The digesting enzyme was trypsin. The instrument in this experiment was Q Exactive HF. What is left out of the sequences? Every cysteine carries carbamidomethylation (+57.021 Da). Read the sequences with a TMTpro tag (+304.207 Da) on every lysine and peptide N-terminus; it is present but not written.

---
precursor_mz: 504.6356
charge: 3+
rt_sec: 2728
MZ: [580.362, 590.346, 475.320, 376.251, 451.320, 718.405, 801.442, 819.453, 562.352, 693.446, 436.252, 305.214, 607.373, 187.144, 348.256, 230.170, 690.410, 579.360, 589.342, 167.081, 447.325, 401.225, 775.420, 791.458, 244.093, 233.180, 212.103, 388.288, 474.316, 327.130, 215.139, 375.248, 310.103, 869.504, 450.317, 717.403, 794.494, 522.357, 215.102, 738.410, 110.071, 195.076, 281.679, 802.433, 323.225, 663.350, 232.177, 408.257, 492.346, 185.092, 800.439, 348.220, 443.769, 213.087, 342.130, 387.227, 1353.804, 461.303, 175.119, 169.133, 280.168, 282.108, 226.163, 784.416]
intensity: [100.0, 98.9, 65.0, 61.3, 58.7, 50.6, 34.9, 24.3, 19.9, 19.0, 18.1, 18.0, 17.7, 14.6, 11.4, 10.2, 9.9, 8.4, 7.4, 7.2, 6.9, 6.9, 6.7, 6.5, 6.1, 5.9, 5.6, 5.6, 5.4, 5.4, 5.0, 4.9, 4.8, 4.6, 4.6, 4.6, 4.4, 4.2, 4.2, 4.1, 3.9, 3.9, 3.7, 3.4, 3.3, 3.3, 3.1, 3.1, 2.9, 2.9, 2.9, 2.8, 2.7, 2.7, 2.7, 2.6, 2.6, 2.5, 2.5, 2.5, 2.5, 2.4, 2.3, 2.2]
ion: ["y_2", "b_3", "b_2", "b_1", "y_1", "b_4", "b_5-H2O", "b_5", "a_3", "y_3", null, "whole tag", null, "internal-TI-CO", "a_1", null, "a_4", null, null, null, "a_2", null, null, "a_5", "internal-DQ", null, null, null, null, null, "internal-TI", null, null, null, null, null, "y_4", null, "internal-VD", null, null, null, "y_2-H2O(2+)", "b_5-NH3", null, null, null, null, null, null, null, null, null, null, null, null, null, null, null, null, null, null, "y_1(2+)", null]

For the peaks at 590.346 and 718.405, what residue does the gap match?
The gap comes to 128.059. The residue that fits is glutamine (Q), residue mass 128.059.

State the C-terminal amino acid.
That is lysine (K).

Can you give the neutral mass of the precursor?
1510.885 Da, which is the difference m/z − 1.00728 multiplied by 3.

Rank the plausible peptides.
AVDQTIEK
Assignment confidence: confident, 99%

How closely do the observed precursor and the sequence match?
Calculation gives m/z 504.6357, hence an error of -0.2 ppm.